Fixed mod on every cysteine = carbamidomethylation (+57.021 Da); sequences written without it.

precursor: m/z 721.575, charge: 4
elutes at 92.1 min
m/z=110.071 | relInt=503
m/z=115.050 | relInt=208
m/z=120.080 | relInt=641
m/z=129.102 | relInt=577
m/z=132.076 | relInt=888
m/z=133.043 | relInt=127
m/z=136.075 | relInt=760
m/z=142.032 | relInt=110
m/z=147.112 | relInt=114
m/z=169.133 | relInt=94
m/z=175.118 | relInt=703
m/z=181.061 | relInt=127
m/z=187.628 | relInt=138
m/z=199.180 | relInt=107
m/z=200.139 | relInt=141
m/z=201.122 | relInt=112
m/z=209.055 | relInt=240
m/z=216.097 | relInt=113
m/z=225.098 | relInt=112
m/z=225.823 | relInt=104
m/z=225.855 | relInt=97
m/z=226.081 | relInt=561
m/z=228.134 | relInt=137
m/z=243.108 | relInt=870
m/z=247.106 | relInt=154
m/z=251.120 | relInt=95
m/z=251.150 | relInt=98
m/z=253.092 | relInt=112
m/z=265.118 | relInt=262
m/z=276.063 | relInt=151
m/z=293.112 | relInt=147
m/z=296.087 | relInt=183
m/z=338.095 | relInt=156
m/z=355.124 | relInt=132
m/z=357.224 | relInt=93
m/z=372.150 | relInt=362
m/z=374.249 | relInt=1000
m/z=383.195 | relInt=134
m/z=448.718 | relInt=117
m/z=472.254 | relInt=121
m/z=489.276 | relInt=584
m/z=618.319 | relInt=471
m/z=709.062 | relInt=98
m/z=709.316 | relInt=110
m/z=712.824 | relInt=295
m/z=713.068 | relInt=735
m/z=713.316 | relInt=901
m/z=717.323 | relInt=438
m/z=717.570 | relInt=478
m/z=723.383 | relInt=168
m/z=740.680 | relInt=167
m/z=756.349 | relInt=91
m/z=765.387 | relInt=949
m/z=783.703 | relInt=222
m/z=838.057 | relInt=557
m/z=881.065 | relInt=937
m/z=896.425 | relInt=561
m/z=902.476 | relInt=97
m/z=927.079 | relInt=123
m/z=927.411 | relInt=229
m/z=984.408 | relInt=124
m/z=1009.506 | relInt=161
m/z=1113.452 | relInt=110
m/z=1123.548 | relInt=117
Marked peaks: 175.118 -> y(1) +R | 374.249 -> y(3) +AK | 187.628 -> y(3)^2+ | 489.276 -> y(4) +N(+0.98) | 618.319 -> y(5) +E | 765.387 -> y(6) +F | 383.195 -> y(6)^2+ | 896.425 -> y(7) +M | 448.718 -> y(7)^2+ | 1009.506 -> y(8) +L | 1123.548 -> y(9) +N | 756.349 -> y(12)^2+ +CDL | 740.680 -> y(18)^3+ | 783.703 -> y(19)^3+ +E | 838.057 -> y(20)^3+ +Y | 881.065 -> y(21)^3+ +E | 243.108 -> b(2) +NQ | 372.150 -> b(3) +E | 357.224 -> y(3)-17 | 472.254 -> y(4)-17 | 225.098 -> b(2)-18 | 226.081 -> b(2)-17 | 355.124 -> b(3)-17 | 1113.452 -> b(9)-17 | 717.323 -> precursor-17^4+ | 200.139 -> int(AK) | 228.134 -> int(LN) | 251.150 -> int(HL) | 253.092 -> int(DH) | 265.118 -> int(EY-28) | 276.063 -> int(CD) | 293.112 -> int(EY) | 110.071 -> imm H | 120.080 -> imm F | 133.043 -> imm C(cam) | 136.075 -> imm Y | 717.570 -> precursor-17^4+ 13C
Ranked matches:
1. NQEYETLDHLECDLNLMFEN(+0.98)AKR [0.99]
PTMs: deamidation on N20
Chemical formula: C122H187N33O44S2
Calculated monoisotopic mass: 2882.2851 Da
Intensity explained: 68%
Bonds covered: 13 of 22
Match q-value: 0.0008
Protein: Protein polybromo-1 (PBRM1, Q86U86)
Residues: 439-461
Taxon: Homo sapiens
Observed mass: 2882.271 Da

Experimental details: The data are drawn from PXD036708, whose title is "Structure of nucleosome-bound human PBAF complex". Sampled organism(s): Homo sapiens. The sample: strain: Expi293F; material: purified recombinant PBAF complex bound to acetylated nucleosome; treatment: DSS cross-linking with ADP-BeF3. Digestion: trypsin. Note that the data were acquired on Q Exactive with HCD fragmentation.